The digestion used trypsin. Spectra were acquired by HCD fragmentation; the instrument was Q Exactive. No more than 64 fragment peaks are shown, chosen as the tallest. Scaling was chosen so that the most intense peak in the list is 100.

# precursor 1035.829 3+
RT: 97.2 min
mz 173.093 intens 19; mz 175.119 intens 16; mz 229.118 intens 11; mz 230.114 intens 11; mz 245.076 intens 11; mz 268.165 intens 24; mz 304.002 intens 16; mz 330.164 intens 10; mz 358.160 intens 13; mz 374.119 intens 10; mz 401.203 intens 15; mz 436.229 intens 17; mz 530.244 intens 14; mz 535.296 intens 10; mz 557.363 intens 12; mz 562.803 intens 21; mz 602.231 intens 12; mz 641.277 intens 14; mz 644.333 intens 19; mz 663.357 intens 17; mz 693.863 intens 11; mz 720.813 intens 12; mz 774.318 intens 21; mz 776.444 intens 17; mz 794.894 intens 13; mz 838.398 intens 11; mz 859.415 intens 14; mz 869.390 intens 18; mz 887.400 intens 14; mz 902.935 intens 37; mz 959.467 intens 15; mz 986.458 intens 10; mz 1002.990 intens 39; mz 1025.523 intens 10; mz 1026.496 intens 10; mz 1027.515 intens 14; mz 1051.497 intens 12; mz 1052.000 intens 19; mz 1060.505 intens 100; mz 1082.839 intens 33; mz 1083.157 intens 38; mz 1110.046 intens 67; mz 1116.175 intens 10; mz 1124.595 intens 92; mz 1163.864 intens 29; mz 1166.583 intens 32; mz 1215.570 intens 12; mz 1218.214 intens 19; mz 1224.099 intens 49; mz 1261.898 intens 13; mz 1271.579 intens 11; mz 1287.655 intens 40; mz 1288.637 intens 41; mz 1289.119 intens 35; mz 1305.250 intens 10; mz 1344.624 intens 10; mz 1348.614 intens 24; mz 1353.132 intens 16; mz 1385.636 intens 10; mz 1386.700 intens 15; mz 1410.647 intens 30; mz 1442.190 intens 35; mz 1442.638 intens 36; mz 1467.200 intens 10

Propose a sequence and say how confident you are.
ATLDEEDLVDSLSESDVYPNHLQVNFR 0.99

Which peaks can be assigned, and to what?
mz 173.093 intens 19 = b2; mz 175.119 intens 16 = y1; mz 229.118 intens 11 = LD internal; mz 230.114 intens 11 = none; mz 245.076 intens 11 = DE internal; mz 268.165 intens 24 = b3-H2O; mz 304.002 intens 16 = none; mz 330.164 intens 10 = TLD internal; mz 358.160 intens 13 = LDE internal; mz 374.119 intens 10 = DEE internal; mz 401.203 intens 15 = b4; mz 436.229 intens 17 = y3; mz 530.244 intens 14 = b5; mz 535.296 intens 10 = y4; mz 557.363 intens 12 = none; mz 562.803 intens 21 = y9²⁺; mz 602.231 intens 12 = none; mz 641.277 intens 14 = b6-H2O; mz 644.333 intens 19 = y10²⁺; mz 663.357 intens 17 = y5; mz 693.863 intens 11 = y11²⁺; mz 720.813 intens 12 = none; mz 774.318 intens 21 = b7; mz 776.444 intens 17 = y6; mz 794.894 intens 13 = y13²⁺; mz 838.398 intens 11 = none; mz 859.415 intens 14 = y14²⁺; mz 869.390 intens 18 = b8-H2O; mz 887.400 intens 14 = b8; mz 902.935 intens 37 = y15²⁺; mz 959.467 intens 15 = y16²⁺; mz 986.458 intens 10 = b9; mz 1002.990 intens 39 = y17²⁺; mz 1025.523 intens 10 = none; mz 1026.496 intens 10 = none; mz 1027.515 intens 14 = none; mz 1051.497 intens 12 = y18-H2O²⁺; mz 1052.000 intens 19 = y18-NH3²⁺; mz 1060.505 intens 100 = y18²⁺; mz 1082.839 intens 33 = none; mz 1083.157 intens 38 = none; mz 1110.046 intens 67 = y19²⁺; mz 1116.175 intens 10 = none; mz 1124.595 intens 92 = y9; mz 1163.864 intens 29 = none; mz 1166.583 intens 32 = y20²⁺; mz 1215.570 intens 12 = y21-NH3²⁺; mz 1218.214 intens 19 = none; mz 1224.099 intens 49 = y21²⁺; mz 1261.898 intens 13 = none; mz 1271.579 intens 11 = none; mz 1287.655 intens 40 = y10; mz 1288.637 intens 41 = y22²⁺; mz 1289.119 intens 35 = none; mz 1305.250 intens 10 = none; mz 1344.624 intens 10 = y23-NH3²⁺; mz 1348.614 intens 24 = none; mz 1353.132 intens 16 = y23²⁺; mz 1385.636 intens 10 = none; mz 1386.700 intens 15 = none; mz 1410.647 intens 30 = y24²⁺; mz 1442.190 intens 35 = none; mz 1442.638 intens 36 = none; mz 1467.200 intens 10 = y25²⁺

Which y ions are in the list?
y1, y3, y4, y5, y6, y9, y10, y11, y13, y14, y15, y16, y17, y18, y19, y20, y21, y22, y23, y24 and y25.

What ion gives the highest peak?
The ion y18²⁺ accounts for m/z 1060.505: the last 18 residues (DSLSESDVYPNHLQVNFR), charge 2+.